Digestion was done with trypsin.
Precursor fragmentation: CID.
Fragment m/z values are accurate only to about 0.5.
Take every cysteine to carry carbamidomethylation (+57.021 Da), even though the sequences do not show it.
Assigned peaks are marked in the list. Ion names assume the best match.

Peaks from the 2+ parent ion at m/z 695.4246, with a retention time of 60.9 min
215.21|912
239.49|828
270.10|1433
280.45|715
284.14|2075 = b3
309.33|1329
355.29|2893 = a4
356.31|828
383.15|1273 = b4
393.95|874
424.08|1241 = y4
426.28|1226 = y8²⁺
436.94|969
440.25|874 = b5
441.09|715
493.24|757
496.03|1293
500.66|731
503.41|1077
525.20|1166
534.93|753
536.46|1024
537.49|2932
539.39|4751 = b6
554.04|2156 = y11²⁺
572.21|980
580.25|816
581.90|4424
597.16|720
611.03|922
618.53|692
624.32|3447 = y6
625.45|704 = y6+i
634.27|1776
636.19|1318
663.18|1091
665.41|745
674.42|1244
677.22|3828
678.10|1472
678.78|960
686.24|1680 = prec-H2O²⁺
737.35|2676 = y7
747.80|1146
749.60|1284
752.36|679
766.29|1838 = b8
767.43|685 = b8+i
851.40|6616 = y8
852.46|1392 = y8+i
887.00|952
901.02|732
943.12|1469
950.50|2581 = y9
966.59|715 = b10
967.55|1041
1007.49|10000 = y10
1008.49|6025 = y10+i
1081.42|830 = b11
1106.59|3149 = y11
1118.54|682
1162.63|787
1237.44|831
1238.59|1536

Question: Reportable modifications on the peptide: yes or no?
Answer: Yes. To be listed: a heavy SILAC label on K14.

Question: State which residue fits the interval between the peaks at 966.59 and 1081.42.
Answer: The observed gap, 114.83, agrees with the residue mass of aspartate (D), 115.03.

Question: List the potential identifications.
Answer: {"LGLVGVNLSLDGVK(+6)": "99%"}

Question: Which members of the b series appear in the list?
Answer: b3, b4, b5, b6, b8, b10 and b11.

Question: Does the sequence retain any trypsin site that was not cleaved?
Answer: There are none.

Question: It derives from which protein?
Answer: ATP-citrate synthase (Acly, Q91V92), residues 69 to 82.

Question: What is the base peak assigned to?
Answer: m/z 1007.49 represents y10, namely the last 10 residues (GVNLSLDGVK), charge 1+.